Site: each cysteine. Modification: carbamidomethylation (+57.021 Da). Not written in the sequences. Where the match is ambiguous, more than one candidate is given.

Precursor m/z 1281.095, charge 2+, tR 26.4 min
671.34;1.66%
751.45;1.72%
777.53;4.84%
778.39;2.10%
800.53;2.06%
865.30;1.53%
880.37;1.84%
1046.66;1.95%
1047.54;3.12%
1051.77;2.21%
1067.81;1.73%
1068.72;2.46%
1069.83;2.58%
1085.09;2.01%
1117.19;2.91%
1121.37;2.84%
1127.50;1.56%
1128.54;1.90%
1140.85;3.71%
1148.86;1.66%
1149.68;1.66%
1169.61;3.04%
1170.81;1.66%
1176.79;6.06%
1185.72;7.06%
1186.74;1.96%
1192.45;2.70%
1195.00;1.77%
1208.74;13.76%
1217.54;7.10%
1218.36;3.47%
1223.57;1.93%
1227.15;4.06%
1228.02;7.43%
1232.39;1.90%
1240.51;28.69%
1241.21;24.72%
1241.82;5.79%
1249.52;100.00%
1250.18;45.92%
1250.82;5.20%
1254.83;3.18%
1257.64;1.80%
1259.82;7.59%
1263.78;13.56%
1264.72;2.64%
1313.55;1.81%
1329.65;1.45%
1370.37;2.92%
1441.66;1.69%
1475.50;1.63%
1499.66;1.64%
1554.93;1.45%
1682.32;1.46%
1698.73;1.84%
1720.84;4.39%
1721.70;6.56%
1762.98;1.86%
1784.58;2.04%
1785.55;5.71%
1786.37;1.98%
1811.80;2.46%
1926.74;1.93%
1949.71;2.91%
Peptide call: SIEM[+15.9949]HHEQLAEATPGDNVGFNVK and a sodium ion in place of a proton (+21.982 Da), position not fixed by the fragments 0.40
Neutral mass: 2560.175 Da
Identified fragments:
671.34;1.66% = ?
751.45;1.72% = ?
777.53;4.84% = y7+
778.39;2.10% = y7+ isotope
800.53;2.06% = ?
865.30;1.53% = ?
880.37;1.84% = ?
1046.66;1.95% = ?
1047.54;3.12% = ?
1051.77;2.21% = ?
1067.81;1.73% = ?
1068.72;2.46% = y10+
1069.83;2.58% = ?
1085.09;2.01% = ?
1117.19;2.91% = ?
1121.37;2.84% = b9+
1127.50;1.56% = ?
1128.54;1.90% = ?
1140.85;3.71% = ?
1148.86;1.66% = ?
1149.68;1.66% = ?
1169.61;3.04% = y11+
1170.81;1.66% = ?
1176.79;6.06% = ?
1185.72;7.06% = ?
1186.74;1.96% = ?
1192.45;2.70% = b10+
1195.00;1.77% = ?
1208.74;13.76% = ?
1217.54;7.10% = ?
1218.36;3.47% = ?
1223.57;1.93% = ?
1227.15;4.06% = ?
1228.02;7.43% = ?
1232.39;1.90% = ?
1240.51;28.69% = y12+
1241.21;24.72% = ?
1241.82;5.79% = ?
1249.52;100.00% = ?
1250.18;45.92% = ?
1250.82;5.20% = ?
1254.83;3.18% = ?
1257.64;1.80% = ?
1259.82;7.59% = ?
1263.78;13.56% = ?
1264.72;2.64% = ?
1313.55;1.81% = ?
1329.65;1.45% = ?
1370.37;2.92% = ?
1441.66;1.69% = ?
1475.50;1.63% = ?
1499.66;1.64% = ?
1554.93;1.45% = ?
1682.32;1.46% = ?
1698.73;1.84% = ?
1720.84;4.39% = ?
1721.70;6.56% = ?
1762.98;1.86% = ?
1784.58;2.04% = ?
1785.55;5.71% = ?
1786.37;1.98% = ?
1811.80;2.46% = ?
1926.74;1.93% = ?
1949.71;2.91% = ?

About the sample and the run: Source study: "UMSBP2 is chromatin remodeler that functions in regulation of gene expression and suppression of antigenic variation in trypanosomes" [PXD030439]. Species sampled: Trypanosoma brucei. Conditions of this sample: material: cell lysate; treatment: affinity pull-down with TbUMSBP2 bait; extract: high-salt eluate, SDS-PAGE gel band, tryptic digest. Peptides were produced with trypsin as the protease. Acquisition: CID on LTQ Orbitrap. Expect fragment mass errors of up to 0.5 m/z.